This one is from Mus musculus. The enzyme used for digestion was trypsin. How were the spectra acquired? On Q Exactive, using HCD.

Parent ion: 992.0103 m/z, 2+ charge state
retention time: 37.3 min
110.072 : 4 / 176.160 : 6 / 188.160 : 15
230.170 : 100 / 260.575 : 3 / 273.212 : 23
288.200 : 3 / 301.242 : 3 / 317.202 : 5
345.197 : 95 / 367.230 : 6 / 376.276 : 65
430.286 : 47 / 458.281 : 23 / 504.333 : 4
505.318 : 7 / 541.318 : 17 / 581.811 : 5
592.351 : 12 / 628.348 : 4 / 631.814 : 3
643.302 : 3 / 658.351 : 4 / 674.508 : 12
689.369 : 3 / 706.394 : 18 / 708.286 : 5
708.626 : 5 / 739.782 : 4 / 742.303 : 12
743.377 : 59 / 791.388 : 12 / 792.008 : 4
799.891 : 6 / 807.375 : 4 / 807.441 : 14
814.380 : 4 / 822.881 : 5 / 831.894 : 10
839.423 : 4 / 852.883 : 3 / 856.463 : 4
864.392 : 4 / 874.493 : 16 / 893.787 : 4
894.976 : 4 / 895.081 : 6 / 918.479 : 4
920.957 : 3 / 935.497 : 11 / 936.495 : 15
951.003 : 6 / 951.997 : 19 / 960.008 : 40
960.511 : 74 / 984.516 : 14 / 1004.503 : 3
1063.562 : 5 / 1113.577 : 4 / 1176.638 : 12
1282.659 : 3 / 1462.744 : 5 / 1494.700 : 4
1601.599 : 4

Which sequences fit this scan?
#1 (tmt)-DIM(ox)SDLQQTNSEK(tmt)	secure, 99%

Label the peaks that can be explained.
  230.170 whole tag
  317.202 a1
  345.197 b1
  376.276 y1
  430.286 a2
  458.281 b2
  505.318 y2
  541.318 b3-CH4SO
  592.351 y3
  628.348 b4-CH4SO
  689.369 y4-NH3
  706.394 y4
  743.377 b5-CH4SO
  807.375 b5
  807.441 y5
  856.463 b6-CH4SO
  918.479 y6-NH3
  935.497 y6
  960.008 parent-CH4SO++
  960.511 parent-CH4SO++ isotope
  984.516 b7-CH4SO
  1063.562 y7
  1176.638 y8

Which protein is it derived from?
Utrophin (Utrn, E9Q6R7), residues 142 to 154; the same sequence is also encoded elsewhere (other genes: 1).